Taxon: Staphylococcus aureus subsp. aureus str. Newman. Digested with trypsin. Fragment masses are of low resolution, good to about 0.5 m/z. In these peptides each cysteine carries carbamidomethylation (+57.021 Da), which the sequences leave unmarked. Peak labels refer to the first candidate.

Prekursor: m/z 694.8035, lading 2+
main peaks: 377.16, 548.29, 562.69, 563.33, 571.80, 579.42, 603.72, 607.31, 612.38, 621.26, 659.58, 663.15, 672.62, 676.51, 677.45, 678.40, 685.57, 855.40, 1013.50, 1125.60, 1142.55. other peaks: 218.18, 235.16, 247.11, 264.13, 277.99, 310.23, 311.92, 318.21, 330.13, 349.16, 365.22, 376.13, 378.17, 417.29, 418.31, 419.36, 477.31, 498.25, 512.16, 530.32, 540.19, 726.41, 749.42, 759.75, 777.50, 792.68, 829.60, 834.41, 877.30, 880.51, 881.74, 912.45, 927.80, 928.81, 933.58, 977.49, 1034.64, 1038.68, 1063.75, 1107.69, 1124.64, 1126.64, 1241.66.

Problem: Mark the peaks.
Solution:
- y2, 247.11
- y4, 477.31
- y6, 663.15
- y7, 777.50
- b5, 612.38
- b6, 726.41
- b7, 855.40
- b8, 912.45
- b10, 1142.55
- b11, 1241.66
- b11++, 621.26
- b10-H2O, 1124.64
- b10-NH3, 1125.60
- b10++ or y10-H2O++, 571.80
- y9 or b9, 1013.50
- p-H2O++, 685.57
- b10-NH3 M+1, 1126.64

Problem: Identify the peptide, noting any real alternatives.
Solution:
* DLM(ox)HVNEGTEVE (almost certain)

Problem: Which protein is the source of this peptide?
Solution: Anti-sigma-B factor antagonist (rsbV, P66837), residues 97 to 108.

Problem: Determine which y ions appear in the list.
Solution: y2, y4, y6 and y7.

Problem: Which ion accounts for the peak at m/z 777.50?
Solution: m/z 777.50 corresponds to y7, i.e. the last 7 residues (NEGTEVE), charge 1+.